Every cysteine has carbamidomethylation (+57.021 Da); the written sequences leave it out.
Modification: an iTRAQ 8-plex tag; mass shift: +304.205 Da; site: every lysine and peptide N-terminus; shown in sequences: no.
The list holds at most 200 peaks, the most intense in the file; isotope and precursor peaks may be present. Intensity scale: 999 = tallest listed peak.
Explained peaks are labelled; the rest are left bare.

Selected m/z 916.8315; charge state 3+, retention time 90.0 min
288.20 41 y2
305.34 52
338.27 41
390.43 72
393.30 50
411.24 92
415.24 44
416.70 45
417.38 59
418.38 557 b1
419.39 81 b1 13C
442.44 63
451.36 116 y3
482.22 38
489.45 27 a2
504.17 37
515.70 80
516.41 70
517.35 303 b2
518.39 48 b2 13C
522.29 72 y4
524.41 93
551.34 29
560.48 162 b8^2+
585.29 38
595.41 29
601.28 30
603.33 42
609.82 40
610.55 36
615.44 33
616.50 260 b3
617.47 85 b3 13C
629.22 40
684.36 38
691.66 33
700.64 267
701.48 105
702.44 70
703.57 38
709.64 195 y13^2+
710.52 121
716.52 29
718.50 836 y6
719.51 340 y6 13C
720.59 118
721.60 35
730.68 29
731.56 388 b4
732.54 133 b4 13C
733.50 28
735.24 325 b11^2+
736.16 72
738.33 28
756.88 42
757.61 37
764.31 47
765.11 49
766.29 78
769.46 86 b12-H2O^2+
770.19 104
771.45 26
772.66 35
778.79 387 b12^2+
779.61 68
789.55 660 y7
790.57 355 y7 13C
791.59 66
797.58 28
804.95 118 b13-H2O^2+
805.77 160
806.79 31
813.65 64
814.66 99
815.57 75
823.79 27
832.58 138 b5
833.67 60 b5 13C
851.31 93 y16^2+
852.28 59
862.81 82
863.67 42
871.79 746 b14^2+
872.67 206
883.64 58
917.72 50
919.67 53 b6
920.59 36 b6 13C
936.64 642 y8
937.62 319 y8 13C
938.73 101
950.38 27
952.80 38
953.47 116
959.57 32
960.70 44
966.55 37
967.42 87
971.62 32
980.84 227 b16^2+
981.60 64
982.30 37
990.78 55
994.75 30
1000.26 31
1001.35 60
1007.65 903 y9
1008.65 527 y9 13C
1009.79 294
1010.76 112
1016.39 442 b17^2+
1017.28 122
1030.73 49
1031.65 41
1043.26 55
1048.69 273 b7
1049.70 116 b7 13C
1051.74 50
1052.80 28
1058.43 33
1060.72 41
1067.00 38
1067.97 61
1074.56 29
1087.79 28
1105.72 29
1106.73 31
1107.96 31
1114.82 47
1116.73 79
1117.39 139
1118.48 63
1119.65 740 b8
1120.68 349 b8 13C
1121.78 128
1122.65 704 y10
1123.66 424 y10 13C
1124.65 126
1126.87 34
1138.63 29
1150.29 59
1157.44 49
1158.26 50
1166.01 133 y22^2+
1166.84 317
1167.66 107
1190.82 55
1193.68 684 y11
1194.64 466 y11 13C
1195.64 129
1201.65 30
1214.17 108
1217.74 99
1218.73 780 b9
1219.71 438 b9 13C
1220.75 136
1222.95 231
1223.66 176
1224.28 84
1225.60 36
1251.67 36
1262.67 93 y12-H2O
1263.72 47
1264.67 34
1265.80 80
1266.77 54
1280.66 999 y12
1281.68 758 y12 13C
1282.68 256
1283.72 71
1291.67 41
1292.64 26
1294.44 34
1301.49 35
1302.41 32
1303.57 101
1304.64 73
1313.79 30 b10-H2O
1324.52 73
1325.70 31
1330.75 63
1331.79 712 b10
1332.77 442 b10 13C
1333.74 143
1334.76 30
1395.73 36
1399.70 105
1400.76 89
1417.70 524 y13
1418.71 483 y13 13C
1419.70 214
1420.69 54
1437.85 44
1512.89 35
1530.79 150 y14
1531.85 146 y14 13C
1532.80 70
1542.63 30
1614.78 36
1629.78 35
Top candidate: IVVDTSEAVIHSADAFAPVAYLR, very strong, 99%
Modified residues: only the fixed ones | Chemical formula: C118[13C]7H198N31[15N]O37 | Monoisotopic mass: 2747.4801 Da | Mass error: -2.7 ppm | Matched intensity: 66% | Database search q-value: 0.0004 | Source protein: Diphthine--ammonia ligase (Dph6, Q5M9F5) | Position in protein: 219-241 | Neutral mass: 2747.473 Da | Stretches of unproven order: P18-V19, L22-R23

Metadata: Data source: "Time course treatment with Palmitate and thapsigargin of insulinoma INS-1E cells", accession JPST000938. Organism of origin: Rattus rattus. Sample details: material: INS-1E insulinoma cells; strain: INS-1E. The protease here was trypsin. The peptide ions were fragmented by CID; the mass spectrometer was LTQ Orbitrap Velos. Low-resolution MS/MS; allow 0.5 m/z on fragment masses.